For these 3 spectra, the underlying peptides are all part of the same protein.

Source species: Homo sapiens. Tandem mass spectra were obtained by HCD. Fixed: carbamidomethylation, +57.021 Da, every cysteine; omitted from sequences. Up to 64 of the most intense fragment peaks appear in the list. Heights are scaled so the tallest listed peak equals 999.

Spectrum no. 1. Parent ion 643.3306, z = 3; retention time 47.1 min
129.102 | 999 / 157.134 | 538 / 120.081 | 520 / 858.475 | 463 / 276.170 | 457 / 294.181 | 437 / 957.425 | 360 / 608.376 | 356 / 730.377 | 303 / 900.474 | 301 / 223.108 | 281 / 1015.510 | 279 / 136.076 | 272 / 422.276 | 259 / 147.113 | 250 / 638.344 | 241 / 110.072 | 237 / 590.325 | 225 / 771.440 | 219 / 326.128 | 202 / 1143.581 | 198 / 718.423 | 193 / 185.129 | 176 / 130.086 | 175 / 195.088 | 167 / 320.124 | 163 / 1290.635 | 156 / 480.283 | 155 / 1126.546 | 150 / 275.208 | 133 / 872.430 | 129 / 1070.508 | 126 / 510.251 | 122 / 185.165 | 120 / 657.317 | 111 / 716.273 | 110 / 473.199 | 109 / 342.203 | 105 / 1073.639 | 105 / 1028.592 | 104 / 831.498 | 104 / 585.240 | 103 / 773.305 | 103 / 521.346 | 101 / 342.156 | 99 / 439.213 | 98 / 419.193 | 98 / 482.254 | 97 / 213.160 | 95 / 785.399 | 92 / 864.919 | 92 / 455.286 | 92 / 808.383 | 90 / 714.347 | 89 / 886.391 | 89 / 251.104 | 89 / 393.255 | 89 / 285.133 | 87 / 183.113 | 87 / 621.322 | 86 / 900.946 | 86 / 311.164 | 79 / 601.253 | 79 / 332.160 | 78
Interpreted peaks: 147.113 [y1], 294.181 [y2], 393.255 [y3], 480.283 [y4], 730.377 [y6], 900.474 [y8], 1015.510 [y9], 1143.581 [y10], 1290.635 [y11], 714.347 [y12 2+], 808.383 [y14 2+], 864.919 [y15 2+], 638.344 [b6], 129.102 [y1-H2O], 130.086 [y1-NH3], 276.170 [y2-H2O], 1126.546 [y10-NH3], 183.113 [b2-NH3], 621.322 [b6-NH3], 311.164 [b6-NH3 2+], 326.128 [internal MGH], 342.156 [internal GHF], 439.213 [internal LMGH], 473.199 [internal MGHF], 110.072 [immonium H], 120.081 [immonium F], 136.076 [immonium Y]
Top candidate: KALMGHFQDGLSYSVFK
Probability correct: 99%
Alternative assignments: none in contention

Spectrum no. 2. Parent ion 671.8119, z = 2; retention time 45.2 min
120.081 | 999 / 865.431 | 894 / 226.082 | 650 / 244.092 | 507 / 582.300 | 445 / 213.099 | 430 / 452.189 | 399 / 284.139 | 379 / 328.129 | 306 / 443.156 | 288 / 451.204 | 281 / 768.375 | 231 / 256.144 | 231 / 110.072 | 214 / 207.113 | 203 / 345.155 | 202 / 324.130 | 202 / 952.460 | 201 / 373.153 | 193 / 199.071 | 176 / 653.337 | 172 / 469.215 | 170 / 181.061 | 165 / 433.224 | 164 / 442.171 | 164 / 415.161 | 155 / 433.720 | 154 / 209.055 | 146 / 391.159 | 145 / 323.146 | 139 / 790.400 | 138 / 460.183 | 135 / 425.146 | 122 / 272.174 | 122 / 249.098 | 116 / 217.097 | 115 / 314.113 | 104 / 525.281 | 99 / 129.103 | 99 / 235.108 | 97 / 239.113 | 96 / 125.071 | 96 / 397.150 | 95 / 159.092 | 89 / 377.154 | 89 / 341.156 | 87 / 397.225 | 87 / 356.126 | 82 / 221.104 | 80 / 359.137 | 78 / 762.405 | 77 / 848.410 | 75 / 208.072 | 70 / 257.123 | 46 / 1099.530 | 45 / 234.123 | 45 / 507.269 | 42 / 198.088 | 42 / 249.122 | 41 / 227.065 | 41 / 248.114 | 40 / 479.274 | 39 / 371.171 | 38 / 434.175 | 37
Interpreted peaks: 213.099 [y2], 341.156 [y3], 469.215 [y4], 582.300 [y5], 768.375 [y6], 865.431 [y7], 433.224 [y7 2+], 952.460 [y8], 1099.530 [y9], 244.092 [b2], 391.159 [b3], 323.146 [y3-H2O], 324.130 [y3-NH3], 451.204 [y4-H2O], 452.189 [y4-NH3], 848.410 [y7-NH3], 226.082 [b2-H2O], 227.065 [b2-NH3], 373.153 [b3-H2O], 460.183 [b4-H2O], 207.113 [internal FS-CO], 217.097 [internal FS-H2O], 235.108 [internal FS], 256.144 [internal PW-CO], 257.123 [internal QQ], 284.139 [internal PW], 371.171 [internal SPW], 397.225 [internal PWI], 507.269 [internal IQQH], 525.281 [internal PWIQ], 653.337 [internal PWIQQ], 790.400 [internal PWIQQH], 110.072 [immonium H], 120.081 [immonium F], 159.092 [immonium W]
Top candidate: ENFSPWIQQHG
Probability correct: 99%
Alternative assignments: none in contention

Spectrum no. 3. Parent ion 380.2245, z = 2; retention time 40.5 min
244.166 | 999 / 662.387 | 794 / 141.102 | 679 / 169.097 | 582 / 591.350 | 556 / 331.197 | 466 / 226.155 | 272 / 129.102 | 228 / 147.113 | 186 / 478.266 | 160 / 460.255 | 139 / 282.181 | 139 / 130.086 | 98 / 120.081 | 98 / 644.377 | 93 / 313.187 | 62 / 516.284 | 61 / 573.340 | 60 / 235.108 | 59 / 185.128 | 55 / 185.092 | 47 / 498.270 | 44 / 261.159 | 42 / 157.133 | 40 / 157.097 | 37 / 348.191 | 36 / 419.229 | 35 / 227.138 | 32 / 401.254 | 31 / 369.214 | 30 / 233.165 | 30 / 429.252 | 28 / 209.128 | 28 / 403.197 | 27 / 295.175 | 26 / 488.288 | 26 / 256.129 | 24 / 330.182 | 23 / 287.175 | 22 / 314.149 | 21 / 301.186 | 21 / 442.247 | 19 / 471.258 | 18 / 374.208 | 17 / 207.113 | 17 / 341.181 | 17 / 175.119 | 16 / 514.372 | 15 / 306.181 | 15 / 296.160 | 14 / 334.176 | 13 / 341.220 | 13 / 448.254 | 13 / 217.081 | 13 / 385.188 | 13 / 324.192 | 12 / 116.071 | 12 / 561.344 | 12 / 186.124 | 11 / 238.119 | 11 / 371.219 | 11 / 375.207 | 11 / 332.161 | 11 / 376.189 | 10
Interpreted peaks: 147.113 [y1], 244.166 [y2], 331.197 [y3], 478.266 [y4], 591.350 [y5], 662.387 [y6], 169.097 [b2], 282.181 [b3], 429.252 [b4], 516.284 [b5], 129.102 [y1-H2O], 130.086 [y1-NH3], 226.155 [y2-H2O], 227.138 [y2-NH3], 313.187 [y3-H2O], 460.255 [y4-H2O], 573.340 [y5-H2O], 287.175 [y5-H2O 2+], 644.377 [y6-H2O], 498.270 [b5-H2O], 141.102 [a2], 401.254 [a4], 488.288 [a5], 371.219 [prec-H2O 2+], 157.097 [internal SP-CO], 157.133 [internal AL-CO], 185.092 [internal SP], 185.128 [internal AL], 207.113 [internal FS-CO], 233.165 [internal LF-CO], 235.108 [internal FS], 261.159 [internal LF], 314.149 [internal FSP-H2O], 330.182 [internal LFS-H2O], 332.161 [internal FSP], 348.191 [internal LFS], 419.229 [internal ALFS], 120.081 [immonium F]
Top candidate: PALFSPK
Probability correct: 99%
Alternative assignments: none in contention

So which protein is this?
Apoptosis facilitator Bcl-2-like protein 14 (BCL2L14, Q9BZR8).

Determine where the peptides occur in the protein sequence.
PALFSPK (40-46), KALMGHFQDGLSYSVFK (231-247), ENFSPWIQQHG (303-313).

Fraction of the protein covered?
That is 35 of 327 residues, so 11%.